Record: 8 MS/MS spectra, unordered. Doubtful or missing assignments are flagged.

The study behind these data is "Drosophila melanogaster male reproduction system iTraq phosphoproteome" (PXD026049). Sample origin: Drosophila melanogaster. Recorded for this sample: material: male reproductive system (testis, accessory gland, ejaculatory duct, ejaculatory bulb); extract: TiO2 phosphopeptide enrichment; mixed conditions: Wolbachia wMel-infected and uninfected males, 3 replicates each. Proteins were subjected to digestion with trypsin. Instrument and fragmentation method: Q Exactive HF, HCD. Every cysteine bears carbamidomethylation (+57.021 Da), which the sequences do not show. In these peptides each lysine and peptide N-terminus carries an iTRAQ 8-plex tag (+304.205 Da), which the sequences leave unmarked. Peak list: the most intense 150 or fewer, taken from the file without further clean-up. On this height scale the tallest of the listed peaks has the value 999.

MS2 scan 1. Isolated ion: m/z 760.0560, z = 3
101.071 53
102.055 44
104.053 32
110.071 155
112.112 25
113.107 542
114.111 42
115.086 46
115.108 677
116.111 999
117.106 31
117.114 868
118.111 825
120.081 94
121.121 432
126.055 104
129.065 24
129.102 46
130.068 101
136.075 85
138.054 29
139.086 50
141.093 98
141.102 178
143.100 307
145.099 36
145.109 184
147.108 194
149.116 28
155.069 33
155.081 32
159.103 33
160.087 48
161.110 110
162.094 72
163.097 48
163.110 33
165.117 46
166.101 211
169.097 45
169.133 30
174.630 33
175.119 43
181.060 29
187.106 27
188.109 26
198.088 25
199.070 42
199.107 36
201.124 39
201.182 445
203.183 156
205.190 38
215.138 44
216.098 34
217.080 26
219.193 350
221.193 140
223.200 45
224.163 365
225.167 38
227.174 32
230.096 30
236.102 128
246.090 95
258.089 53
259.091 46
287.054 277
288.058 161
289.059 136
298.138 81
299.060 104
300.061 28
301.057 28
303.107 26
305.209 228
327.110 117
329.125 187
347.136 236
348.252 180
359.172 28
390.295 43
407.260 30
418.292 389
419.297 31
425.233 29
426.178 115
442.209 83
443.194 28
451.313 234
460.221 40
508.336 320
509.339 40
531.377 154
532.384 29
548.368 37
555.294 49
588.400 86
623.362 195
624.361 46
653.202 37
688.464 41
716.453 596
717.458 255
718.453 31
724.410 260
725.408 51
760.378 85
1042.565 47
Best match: ILGQPCS[+79.9663]VESVTN[+0.9840]GK [likely, 65%]
Ion assignments: 101.07 (imm(Q)), 102.06 (imm(E)), 113.11 (tag reporter), 114.11 (tag reporter), 115.11 (tag reporter), 116.11 (tag reporter), 117.11 (tag reporter), 117.11 (tag reporter), 118.11 (tag reporter), 121.12 (tag reporter), 305.21 (intact tag), 390.30 (a1), 418.29 (b1), 419.30 (b1 M+1), 451.31 (y1), 508.34 (y2), 509.34 (y2 M+1), 531.38 (b2), 532.38 (b2 M+1), 588.40 (b3), 623.36 (y3), 624.36 (y3 M+1), 688.46 (a4), 716.45 (b4), 717.46 (b4 M+1), 724.41 (y4), 725.41 (y4 M+1), 1042.57 (b7-H3PO4)

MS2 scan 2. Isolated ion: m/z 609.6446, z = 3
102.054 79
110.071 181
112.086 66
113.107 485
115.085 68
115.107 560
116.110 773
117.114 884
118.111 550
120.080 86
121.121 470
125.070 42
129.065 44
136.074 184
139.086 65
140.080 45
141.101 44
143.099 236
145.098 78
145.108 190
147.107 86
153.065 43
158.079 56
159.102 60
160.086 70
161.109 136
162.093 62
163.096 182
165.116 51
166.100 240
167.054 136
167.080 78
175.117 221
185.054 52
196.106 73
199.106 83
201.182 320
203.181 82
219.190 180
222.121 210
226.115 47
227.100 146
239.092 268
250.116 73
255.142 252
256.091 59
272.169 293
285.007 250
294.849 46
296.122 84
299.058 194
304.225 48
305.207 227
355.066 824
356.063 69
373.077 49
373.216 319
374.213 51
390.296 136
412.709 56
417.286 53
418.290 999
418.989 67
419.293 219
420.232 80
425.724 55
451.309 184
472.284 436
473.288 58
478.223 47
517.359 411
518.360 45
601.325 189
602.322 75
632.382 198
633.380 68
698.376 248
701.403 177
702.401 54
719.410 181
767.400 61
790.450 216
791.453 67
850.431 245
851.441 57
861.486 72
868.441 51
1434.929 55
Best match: LVN[+0.9840]S[+79.9663]AATSPEVTPR [likely, 75%]; or LVNSAATS[+79.9663]PEVTPR as its M+1 isotope [long shot, 10%]
Ion assignments, taking the likeliest candidate: 102.05 (imm(E)), 112.09 (imm(R-NH3)), 113.11 (tag reporter), 115.11 (tag reporter), 116.11 (tag reporter), 117.11 (tag reporter), 118.11 (tag reporter), 121.12 (tag reporter), 175.12 (y1), 255.14 (y2-NH3), 272.17 (y2), 305.21 (intact tag), 373.22 (y3), 390.30 (a1), 418.29 (b1), 419.29 (b1 M+1), 472.28 (y4), 473.29 (y4 M+1), 517.36 (b2), 518.36 (b2 M+1), 601.33 (y5), 632.38 (b3), 633.38 (b3 M+1), 698.38 (y6), 701.40 (b4-H3PO4), 702.40 (b4-H3PO4 M+1), 767.40 (y7-H2O), 868.44 (y8-H2O)

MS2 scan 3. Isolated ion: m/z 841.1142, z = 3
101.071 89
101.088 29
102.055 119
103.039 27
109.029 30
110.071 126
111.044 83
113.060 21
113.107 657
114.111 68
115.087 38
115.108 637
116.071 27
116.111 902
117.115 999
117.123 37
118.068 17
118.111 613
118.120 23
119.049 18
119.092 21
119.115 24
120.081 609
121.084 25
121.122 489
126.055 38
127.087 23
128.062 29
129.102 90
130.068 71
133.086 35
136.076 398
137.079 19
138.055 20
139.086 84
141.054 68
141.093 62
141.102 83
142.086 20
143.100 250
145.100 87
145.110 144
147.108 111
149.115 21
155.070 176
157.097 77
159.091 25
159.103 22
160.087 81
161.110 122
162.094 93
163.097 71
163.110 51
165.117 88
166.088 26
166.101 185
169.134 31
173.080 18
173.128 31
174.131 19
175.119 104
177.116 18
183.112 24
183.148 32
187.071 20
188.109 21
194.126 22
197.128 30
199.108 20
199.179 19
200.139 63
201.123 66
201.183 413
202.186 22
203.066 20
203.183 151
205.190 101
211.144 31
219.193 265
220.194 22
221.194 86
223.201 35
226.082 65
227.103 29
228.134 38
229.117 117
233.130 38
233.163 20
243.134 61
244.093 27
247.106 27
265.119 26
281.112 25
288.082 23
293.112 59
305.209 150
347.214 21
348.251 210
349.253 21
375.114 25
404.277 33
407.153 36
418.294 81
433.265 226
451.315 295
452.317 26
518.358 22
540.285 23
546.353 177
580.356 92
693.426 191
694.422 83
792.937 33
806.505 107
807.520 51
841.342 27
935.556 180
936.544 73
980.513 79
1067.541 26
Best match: QIFLEYENLSGN[+0.9840]DIEK [likely, 70%]
Ion assignments: 101.07 (imm(Q)), 102.06 (imm(E)), 113.11 (tag reporter), 114.11 (tag reporter), 115.11 (tag reporter), 116.11 (tag reporter), 117.12 (tag reporter), 117.12 (tag reporter), 118.11 (tag reporter), 118.12 (tag reporter), 119.12 (tag reporter), 121.12 (tag reporter), 136.08 (imm(Y)), 137.08 (imm(Y) M+1), 288.08 (internal GN[+0.9840]D), 305.21 (intact tag), 375.11 (internal SGN[+0.9840]D), 407.15 (internal YEN), 433.27 (b1), 451.32 (y1), 452.32 (y1 M+1), 518.36 (a2), 546.35 (b2), 580.36 (y2), 693.43 (b3), 806.51 (b4), 935.56 (b5), 980.51 (y6), 1067.54 (y7)

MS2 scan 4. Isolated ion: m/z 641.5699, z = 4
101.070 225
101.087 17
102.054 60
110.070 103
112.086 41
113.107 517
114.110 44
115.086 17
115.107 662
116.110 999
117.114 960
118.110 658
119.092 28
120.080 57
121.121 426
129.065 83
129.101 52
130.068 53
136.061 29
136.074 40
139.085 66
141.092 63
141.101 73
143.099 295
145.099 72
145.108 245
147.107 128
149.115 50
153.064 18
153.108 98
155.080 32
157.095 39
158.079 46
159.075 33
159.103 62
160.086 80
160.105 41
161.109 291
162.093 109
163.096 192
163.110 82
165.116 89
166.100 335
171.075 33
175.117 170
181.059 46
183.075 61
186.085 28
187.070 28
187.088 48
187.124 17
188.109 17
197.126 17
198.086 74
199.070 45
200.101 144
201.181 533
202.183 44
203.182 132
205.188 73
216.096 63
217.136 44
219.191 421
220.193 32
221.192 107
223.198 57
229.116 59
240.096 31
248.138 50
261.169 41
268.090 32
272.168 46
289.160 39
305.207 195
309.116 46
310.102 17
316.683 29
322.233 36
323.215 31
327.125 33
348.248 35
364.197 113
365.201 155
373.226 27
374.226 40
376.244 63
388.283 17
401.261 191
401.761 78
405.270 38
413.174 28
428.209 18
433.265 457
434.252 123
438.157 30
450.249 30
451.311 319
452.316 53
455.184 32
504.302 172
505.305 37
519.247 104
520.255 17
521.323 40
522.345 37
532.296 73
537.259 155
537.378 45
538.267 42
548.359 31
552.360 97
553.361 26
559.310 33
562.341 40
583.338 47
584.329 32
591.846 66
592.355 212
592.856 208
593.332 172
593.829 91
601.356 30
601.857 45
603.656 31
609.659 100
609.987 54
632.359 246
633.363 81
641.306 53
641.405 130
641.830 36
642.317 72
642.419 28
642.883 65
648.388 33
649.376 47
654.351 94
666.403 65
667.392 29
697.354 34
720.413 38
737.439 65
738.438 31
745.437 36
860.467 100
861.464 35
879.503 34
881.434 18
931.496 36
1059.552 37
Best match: QAQLDAQS[+79.9663]QSQEQANTK [likely, 65%]; or QAQLDAQSQS[+79.9663]QEQANTK [long shot, 35%]
Species: Drosophila melanogaster
Ion assignments, taking the likeliest candidate: 101.07 (imm(Q)), 102.05 (imm(E)), 113.11 (tag reporter), 114.11 (tag reporter), 115.11 (tag reporter), 116.11 (tag reporter), 117.11 (tag reporter), 118.11 (tag reporter), 121.12 (tag reporter), 305.21 (intact tag), 405.27 (a1), 433.27 (b1), 451.31 (y1), 452.32 (y1 M+1), 504.30 (b2), 505.31 (b2 M+1), 552.36 (y2), 553.36 (y2 M+1), 632.36 (b3), 633.36 (b3 M+1), 648.39 (y3-H2O), 649.38 (y3-NH3), 666.40 (y3), 720.41 (y4-NH3), 737.44 (y4), 738.44 (y4 M+1), 745.44 (b4), 860.47 (b5), 861.46 (b5 M+1), 931.50 (b6), 1059.55 (b7)

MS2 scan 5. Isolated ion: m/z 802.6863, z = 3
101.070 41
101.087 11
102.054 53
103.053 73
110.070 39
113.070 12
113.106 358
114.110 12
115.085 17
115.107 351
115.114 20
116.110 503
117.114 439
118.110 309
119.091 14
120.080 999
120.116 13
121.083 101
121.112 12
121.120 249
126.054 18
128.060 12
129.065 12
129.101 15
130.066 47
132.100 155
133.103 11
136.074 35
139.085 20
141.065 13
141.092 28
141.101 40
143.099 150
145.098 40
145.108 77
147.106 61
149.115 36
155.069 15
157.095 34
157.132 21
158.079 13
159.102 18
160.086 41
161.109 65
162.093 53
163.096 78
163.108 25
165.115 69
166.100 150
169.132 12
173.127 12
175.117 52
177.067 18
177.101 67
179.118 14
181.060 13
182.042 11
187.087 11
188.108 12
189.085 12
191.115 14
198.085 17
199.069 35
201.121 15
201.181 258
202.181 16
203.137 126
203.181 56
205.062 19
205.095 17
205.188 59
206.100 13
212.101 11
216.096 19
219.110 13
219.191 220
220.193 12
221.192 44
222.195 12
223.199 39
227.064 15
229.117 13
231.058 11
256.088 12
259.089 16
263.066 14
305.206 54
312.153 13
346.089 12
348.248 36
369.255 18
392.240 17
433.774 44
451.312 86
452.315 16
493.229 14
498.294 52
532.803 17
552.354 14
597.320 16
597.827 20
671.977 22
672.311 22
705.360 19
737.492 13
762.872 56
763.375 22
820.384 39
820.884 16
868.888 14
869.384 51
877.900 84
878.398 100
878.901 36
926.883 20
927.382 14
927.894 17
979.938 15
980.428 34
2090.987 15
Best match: KEES[+79.9663]ESEDDDM[+15.9949]GFAL [very likely, 95%]
Elemental formula: C83[13C]14H153N22[15N]2O42PS; Calculated mass: 2405.0443 Da; Error: -3.0 ppm; Bonds covered: 7 of 14; Termini: one end was not made by the enzyme
Ion assignments: 102.05 (imm(E)), 113.11 (tag reporter), 114.11 (tag reporter), 115.11 (tag reporter), 115.11 (tag reporter), 116.11 (tag reporter), 117.11 (tag reporter), 118.11 (tag reporter), 120.12 (tag reporter), 121.11 (tag reporter), 121.12 (tag reporter), 132.10 (y1), 133.10 (y1 M+1), 203.14 (y2), 305.21 (intact tag), 369.26 (b1++), 433.77 (b2++), 498.29 (b3++), 532.80 (b4-H3PO4++), 597.32 (b5-H3PO4++), 597.83 (b5-H3PO4++ M+1), 705.36 (b7-H3PO4++), 737.49 (b1), 762.87 (b8-H3PO4++), 763.38 (b8-H3PO4++ M+1), 820.38 (b9-H3PO4++), 820.88 (b9-H3PO4++ M+1), 869.38 (b9++), 877.90 (b10-H3PO4++), 878.40 (b10-H3PO4++ M+1), 878.90 (b10-H3PO4++ M+2), 926.88 (b10++), 927.38 (b10++ M+1), 979.94 (b12-H3PO4++)

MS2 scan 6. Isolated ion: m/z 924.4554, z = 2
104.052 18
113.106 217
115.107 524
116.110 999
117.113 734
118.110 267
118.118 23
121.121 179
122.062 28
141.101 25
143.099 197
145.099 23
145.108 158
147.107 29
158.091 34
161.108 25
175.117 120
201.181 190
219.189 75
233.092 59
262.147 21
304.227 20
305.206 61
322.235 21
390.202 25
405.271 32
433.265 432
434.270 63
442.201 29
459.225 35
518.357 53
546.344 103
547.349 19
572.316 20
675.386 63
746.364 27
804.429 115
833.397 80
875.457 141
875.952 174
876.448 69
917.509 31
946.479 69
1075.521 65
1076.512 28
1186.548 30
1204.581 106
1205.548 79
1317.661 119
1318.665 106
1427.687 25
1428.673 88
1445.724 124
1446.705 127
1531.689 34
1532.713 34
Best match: QLEELSSSLS[+79.9663]QSR [very likely, 95%]
Elemental formula: C66[13C]7H127N21[15N]O31P; Calculated mass: 1846.8980 Da; Error: -1.0 ppm; Bonds covered: 8 of 12; Species: Drosophila melanogaster; Termini: one end was not made by the enzyme
Ion assignments: 113.11 (tag reporter), 115.11 (tag reporter), 116.11 (tag reporter), 117.11 (tag reporter), 118.11 (tag reporter), 118.12 (tag reporter), 121.12 (tag reporter), 158.09 (y1-NH3), 175.12 (y1), 262.15 (y2), 305.21 (intact tag), 390.20 (y3), 405.27 (a1), 433.27 (b1), 434.27 (b1 M+1), 459.23 (y4-H3PO4), 518.36 (a2), 546.34 (b2), 547.35 (b2 M+1), 675.39 (b3), 746.36 (y7-H3PO4), 804.43 (b4), 833.40 (y8-H3PO4), 875.46 (prec-H3PO4++), 875.95 (prec-H3PO4++ M+1), 876.45 (prec-H3PO4++ M+2), 917.51 (b5), 946.48 (y9-H3PO4), 1075.52 (y10-H3PO4), 1317.66 (y12-H3PO4), 1318.67 (y12-H3PO4 M+1)

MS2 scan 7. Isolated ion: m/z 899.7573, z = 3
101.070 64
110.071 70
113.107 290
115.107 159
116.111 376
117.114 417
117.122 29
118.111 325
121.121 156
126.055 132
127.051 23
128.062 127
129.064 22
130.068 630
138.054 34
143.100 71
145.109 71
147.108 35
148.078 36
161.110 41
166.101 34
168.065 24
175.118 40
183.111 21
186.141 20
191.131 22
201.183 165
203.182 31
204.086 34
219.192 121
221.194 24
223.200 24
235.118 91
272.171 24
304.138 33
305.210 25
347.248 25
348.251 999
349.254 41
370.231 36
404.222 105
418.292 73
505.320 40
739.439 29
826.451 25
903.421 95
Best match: LSPHS[+79.9663]PHSPIQGGN[+0.9840]GGNVGDGTAR [toss-up, 50%]; or LSPHSPHS[+79.9663]PIQGGNGGNVGDGTAR as its M+1 isotope [long shot, 10%]; or LSPHS[+79.9663]PHSPIQGGNGGNVGDGTAR as its M+1 isotope [long shot, 10%]
Ion assignments, taking the likeliest candidate: 101.07 (imm(Q)), 110.07 (imm(H)), 113.11 (tag reporter), 115.11 (tag reporter), 116.11 (tag reporter), 117.11 (tag reporter), 117.12 (tag reporter), 118.11 (tag reporter), 121.12 (tag reporter), 175.12 (y1), 305.21 (intact tag), 370.23 (b4++), 404.22 (y4), 418.29 (b1), 505.32 (b2), 739.44 (b4), 903.42 (y10)

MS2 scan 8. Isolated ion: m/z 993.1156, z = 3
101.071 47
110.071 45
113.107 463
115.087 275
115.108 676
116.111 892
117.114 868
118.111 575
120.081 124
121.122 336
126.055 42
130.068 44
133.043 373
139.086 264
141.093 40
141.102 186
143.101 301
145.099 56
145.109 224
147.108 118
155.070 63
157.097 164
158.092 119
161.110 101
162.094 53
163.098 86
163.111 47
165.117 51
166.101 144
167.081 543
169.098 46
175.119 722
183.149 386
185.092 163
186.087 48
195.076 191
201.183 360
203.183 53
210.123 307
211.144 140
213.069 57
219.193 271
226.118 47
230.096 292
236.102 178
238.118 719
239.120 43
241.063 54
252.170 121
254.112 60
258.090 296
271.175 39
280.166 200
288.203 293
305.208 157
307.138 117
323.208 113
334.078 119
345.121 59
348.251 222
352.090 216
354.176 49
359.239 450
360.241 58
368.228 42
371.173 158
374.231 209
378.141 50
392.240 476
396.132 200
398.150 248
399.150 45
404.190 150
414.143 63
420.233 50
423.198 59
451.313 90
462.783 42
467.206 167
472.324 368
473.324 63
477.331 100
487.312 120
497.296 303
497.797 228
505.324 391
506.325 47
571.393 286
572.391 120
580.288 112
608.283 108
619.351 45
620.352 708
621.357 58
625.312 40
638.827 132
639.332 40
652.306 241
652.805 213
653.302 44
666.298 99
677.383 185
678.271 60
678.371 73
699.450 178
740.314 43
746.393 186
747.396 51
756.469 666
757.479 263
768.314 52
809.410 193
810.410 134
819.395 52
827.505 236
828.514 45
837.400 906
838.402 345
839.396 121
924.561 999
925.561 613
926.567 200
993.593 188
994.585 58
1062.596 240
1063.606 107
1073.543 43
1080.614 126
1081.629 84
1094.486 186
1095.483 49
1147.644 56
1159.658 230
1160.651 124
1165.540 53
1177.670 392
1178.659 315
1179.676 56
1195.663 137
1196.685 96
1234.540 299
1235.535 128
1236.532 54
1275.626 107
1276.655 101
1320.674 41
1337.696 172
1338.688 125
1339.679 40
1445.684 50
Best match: SIN[+0.9840]GCPCAS[+79.9663]PICPS[+79.9663]SPAGQVLALR [very likely, 90%]
Elemental formula: C111[13C]7H199N34[15N]O44P2S3; Calculated mass: 2976.3253 Da; Error: -0.1 ppm; Bonds covered: 17 of 23; Species: Drosophila melanogaster
Ion assignments: 101.07 (imm(Q)), 113.11 (tag reporter), 115.11 (tag reporter), 116.11 (tag reporter), 117.11 (tag reporter), 118.11 (tag reporter), 121.12 (tag reporter), 133.04 (imm(C(cam))), 141.10 (internal PA-CO), 157.10 (internal SP-CO), 158.09 (y1-NH3), 167.08 (internal SP-H2O), 169.10 (internal PA), 175.12 (y1), 183.15 (internal PI-CO), 185.09 (internal SP), 186.09 (internal GQ), 211.14 (internal PI), 226.12 (internal PAG), 230.10 (internal CP-CO), 258.09 (internal CP), 271.18 (y2-NH3), 288.20 (y2), 334.08 (internal PS[+79.9663]S-H2O), 352.09 (internal PS[+79.9663]S), 354.18 (internal PAGQ), 359.24 (y3), 360.24 (y3 M+1), 371.17 (internal PIC), 378.14 (internal S[+79.9663]PI), 392.24 (b1), 462.78 (y9++), 472.32 (y4), 473.32 (y4 M+1), 477.33 (a2), 487.31 (b2-H2O), 497.30 (y10-H2O++), 497.80 (y10-H2O++ M+1), 505.32 (b2), 506.33 (b2 M+1), 571.39 (y5), 572.39 (y5 M+1), 620.35 (b3), 621.36 (b3 M+1), 677.38 (b4), 699.45 (y6), 756.47 (y7), 757.48 (y7 M+1), 809.41 (a5), 810.41 (a5 M+1), 819.40 (b5-H2O), 827.51 (y8), 828.51 (y8 M+1), 837.40 (b5), 838.40 (b5 M+1), 924.56 (y9), 925.56 (y9 M+1), 926.57 (y9 M+2), 1080.61 (y11-H3PO4), 1094.49 (b7), 1095.48 (b7 M+1), 1165.54 (b8), 1177.67 (y12-H3PO4), 1234.54 (b9-H3PO4), 1235.54 (b9-H3PO4 M+1), 1236.53 (b9-H3PO4 M+2), 1275.63 (y12), 1337.70 (y13-H3PO4)